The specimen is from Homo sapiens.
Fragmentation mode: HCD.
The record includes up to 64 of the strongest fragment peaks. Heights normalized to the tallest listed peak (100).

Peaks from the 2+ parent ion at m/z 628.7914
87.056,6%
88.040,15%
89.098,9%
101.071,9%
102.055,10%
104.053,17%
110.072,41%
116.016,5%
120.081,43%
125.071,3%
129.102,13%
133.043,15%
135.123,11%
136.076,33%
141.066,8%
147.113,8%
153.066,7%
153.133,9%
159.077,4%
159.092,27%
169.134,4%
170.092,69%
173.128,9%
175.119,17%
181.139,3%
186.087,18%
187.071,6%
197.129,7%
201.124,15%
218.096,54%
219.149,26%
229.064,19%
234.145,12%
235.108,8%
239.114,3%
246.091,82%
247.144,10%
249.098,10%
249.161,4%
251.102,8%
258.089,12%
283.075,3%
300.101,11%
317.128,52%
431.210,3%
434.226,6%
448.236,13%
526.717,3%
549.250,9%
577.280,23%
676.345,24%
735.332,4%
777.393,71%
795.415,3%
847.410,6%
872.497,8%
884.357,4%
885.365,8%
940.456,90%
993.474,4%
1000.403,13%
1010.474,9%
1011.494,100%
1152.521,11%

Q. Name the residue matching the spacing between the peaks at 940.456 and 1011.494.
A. The match is alanine (A): gap 71.038, residue mass 71.037.

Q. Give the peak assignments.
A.
y8 1011.494
y7 940.456
b2 246.091
y6 777.393
a2 218.096
b3 317.128
Y immonium 136.076
y5 676.345
y4 577.280
b2-NH3 229.064
y1 175.119
M immonium 104.053
C(cam) immonium 133.043
internal-TV 201.124
y3 448.236
b3-NH3 300.101
E immonium 102.055
internal-TV-CO 173.128
internal-AY 235.108
a1 87.056
y8-H2O 993.474
y3-NH3 431.210

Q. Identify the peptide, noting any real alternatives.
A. NMAYTVEC(cam)LR
Match confidence: very strong, 99%
Also possible: n/a

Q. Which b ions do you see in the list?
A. b2 and b3.

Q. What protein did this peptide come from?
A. Cytochrome b-c1 complex subunit 2, mitochondrial (UQCRC2, P22695), residues 118 to 127.

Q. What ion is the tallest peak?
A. The signal at m/z 1011.494 corresponds to y8, namely the last 8 residues (AYTVECLR), charge 1+.

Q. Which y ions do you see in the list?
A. y1, y3, y4, y5, y6, y7 and y8.